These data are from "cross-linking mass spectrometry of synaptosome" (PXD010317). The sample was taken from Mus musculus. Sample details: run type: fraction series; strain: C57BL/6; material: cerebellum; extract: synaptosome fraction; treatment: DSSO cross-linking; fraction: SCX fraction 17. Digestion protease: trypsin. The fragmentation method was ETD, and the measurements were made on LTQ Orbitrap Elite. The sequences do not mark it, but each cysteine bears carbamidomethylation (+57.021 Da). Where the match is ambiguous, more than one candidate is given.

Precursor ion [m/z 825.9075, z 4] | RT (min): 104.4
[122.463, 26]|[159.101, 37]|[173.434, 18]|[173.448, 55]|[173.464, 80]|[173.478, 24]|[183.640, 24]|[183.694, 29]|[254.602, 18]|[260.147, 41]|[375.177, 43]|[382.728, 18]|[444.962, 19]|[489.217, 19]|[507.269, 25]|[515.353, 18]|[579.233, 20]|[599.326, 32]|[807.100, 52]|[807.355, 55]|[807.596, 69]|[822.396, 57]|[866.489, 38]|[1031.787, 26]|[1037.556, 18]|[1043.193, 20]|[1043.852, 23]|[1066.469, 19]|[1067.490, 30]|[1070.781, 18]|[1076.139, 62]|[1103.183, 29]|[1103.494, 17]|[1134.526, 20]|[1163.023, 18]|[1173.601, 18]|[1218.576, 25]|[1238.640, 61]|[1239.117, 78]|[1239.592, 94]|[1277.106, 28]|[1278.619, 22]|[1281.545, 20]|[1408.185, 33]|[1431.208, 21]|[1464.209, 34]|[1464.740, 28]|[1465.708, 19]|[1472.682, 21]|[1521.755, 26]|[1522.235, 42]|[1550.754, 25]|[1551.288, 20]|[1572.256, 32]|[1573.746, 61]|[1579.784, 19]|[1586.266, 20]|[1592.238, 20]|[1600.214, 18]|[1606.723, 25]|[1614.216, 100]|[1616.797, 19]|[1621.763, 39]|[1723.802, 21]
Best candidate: EGAARPAPVLGSTERPEPENQWYLFNDTR - 0.90
Modified residues: none
Calculated monoisotopic mass: 3299.5960 Da
Precursor mass error: +1.5 ppm
Intensity explained: 17%
Taxon: Mus musculus
Measured neutral mass: 3299.601 Da
Stretches of unproven order: E1-P6, A7-V9, L10-Y23, L24-F25
Labelled peaks: z3 (375.177), z2 (260.147), c9 (866.489), z1 (159.101), c26 2+ (1464.209), c6 (599.326), c28 2+ (1572.256), c23 2+ (1277.106), c27 2+ (1521.755), z20 2+ (1218.576), z4 (489.217)